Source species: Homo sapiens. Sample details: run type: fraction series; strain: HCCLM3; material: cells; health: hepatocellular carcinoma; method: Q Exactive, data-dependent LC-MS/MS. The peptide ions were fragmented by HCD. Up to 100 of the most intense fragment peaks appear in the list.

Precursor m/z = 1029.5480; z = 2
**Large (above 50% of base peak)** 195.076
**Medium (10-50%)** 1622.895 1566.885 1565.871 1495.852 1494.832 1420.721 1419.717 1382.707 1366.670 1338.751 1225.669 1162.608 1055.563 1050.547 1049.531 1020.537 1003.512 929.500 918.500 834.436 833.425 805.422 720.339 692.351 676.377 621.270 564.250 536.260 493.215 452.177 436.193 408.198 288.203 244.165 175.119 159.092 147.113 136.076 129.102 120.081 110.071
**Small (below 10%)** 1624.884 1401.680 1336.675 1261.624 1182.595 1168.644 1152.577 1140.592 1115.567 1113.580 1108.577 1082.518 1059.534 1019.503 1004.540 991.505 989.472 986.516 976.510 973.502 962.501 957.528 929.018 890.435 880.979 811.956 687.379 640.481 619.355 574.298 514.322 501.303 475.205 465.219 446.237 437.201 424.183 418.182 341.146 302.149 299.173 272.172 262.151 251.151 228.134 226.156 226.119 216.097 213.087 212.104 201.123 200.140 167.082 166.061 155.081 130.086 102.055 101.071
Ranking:
1. SGGPHGAGVLGLHLEGPFISR [99%]
Modified residues: none
Formula: C92H144N28O26
Theoretical neutral mass: 2057.0807 Da
Precursor mass error: +0.4 ppm
Matched intensity: 51%
Cleavages seen: 16 of 20
Neutral mass: 2057.081 Da
Ions assigned:
imm. E 102.06
imm. H 110.07
imm. F 120.08
internal GP 155.08
y1 175.12
internal IS 201.12
internal GGP 212.10
internal AGV 228.13
internal LH 251.15
y2 262.15
internal GPF 302.15
a5 408.20
b5-H2O 418.18
b5 436.19
a6 465.22
b6-H2O 475.21
b6 493.22
a7 536.26
b7 564.25
y5 619.36
b8 621.27
y6 676.38
a9 692.35
b9 720.34
y7 805.42
y16++ 811.96
b10 833.43
b11 890.44
y8 918.50
y18++ 929.02
y19++ 957.53
b12 1003.51
precursor-H2O++ 1020.54
y9 1055.56
b13 1140.59
y10 1168.64
y11 1225.67
y12 1338.75
b15 1382.71
y14 1494.83
y15 1565.87
y15 13C 1566.89
y16 1622.90